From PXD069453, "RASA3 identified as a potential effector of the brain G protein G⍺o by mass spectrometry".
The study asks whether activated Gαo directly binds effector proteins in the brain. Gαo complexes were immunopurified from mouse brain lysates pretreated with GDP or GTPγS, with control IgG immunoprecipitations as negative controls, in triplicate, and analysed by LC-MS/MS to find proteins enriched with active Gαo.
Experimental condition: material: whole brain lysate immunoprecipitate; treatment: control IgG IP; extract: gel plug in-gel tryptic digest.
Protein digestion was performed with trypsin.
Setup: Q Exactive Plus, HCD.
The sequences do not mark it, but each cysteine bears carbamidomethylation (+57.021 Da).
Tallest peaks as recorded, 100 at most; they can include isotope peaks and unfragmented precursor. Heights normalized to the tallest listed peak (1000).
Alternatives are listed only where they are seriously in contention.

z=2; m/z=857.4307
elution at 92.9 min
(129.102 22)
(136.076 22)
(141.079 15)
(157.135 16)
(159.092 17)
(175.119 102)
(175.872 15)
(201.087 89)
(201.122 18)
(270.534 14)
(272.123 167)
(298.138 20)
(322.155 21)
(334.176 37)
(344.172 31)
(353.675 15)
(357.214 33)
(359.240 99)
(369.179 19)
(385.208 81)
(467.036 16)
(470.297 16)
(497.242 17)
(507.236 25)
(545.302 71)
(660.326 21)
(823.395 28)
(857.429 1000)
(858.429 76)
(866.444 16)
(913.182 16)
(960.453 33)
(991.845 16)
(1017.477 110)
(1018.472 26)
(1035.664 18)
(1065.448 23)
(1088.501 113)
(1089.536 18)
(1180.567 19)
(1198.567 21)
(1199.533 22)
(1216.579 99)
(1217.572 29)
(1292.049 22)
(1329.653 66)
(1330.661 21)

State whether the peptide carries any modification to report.
Negative.

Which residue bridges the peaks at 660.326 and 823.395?
The two peaks differ by 163.069; this matches tyrosine (Y), residue mass 163.063.

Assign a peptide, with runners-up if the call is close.
AEALLQAGHYDADAIR [very high, 99%]

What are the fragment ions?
{"175.119": "y1", "359.240": "y3", "545.302": "y5", "660.326": "y6", "823.395": "y7", "960.453": "y8", "1017.477": "y9", "1088.501": "y10", "1216.579": "y11", "1329.653": "y12", "201.087": "b2", "272.123": "b3", "385.208": "b4", "1198.567": "y11-H2O", "1199.533": "y11-NH3", "357.214": "a4", "857.429": "precursor²⁺", "136.076": "imm(Y)", "1018.472": "y9+i", "1217.572": "y11+i", "1330.661": "y12+i"}

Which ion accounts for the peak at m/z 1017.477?
At m/z 1017.477: y9, corresponding to the last 9 residues (GHYDADAIR), charge 1+.

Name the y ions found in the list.
y1, y3, y5, y6, y7, y8, y9, y10, y11 and y12.